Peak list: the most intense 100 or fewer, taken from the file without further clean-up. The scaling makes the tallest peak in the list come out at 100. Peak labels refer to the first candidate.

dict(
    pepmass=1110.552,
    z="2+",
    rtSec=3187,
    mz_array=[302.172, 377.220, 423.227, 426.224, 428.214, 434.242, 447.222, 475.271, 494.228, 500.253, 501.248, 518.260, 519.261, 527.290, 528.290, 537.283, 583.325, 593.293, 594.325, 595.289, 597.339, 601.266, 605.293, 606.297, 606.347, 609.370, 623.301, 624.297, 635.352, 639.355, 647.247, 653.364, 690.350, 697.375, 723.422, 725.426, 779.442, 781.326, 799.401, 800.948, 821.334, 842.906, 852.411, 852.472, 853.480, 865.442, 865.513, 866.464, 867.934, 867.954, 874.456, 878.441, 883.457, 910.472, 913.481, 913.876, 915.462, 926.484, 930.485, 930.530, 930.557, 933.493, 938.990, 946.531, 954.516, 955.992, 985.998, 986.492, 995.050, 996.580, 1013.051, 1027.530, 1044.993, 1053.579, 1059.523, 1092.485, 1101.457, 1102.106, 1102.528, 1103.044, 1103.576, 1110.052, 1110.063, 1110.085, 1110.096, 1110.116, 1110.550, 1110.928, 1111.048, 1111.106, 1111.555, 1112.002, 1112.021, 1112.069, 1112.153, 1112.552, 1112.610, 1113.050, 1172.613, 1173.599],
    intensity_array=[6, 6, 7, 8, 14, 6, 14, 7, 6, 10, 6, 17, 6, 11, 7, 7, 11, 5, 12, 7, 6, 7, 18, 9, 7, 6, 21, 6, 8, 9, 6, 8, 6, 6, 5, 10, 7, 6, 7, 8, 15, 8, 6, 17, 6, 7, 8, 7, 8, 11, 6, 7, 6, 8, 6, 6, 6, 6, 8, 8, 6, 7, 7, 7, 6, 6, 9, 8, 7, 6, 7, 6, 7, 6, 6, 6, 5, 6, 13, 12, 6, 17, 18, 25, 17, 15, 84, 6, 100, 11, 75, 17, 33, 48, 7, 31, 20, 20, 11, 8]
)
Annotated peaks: 1111.048: p²⁺ iso1; 1110.550: p²⁺; 1111.555: p²⁺ iso2; 623.301: b6; 605.293: b6-H2O; 518.260: b5-H2O; 447.222: b4-H2O; 1172.613: y10; 606.297: b6-H2O iso1; 842.906: y15²⁺; 930.485: y8; 799.401: y14²⁺; 878.441: y16²⁺; 377.220: y3; 1059.523: y9; 434.242: y4; 519.261: b5-H2O iso1
Proposed peptides:
#1 YSITASPDNVLEFSYVGMVK - 99%
PTMs: none
Theoretical neutral mass: 2219.0820 Da
Backbone bonds with an ion: 8 of 19
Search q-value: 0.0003
Precursor neutral mass: 2219.089 Da

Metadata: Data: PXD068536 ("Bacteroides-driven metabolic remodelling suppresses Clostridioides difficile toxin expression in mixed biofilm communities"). Sample organism: Phocaeicola dorei CL02T00C15. Recorded for this sample: strain: CL02T00C15; medium: SAB+ broth. Protease: trypsin. Note that the instrument was timsTOF Pro.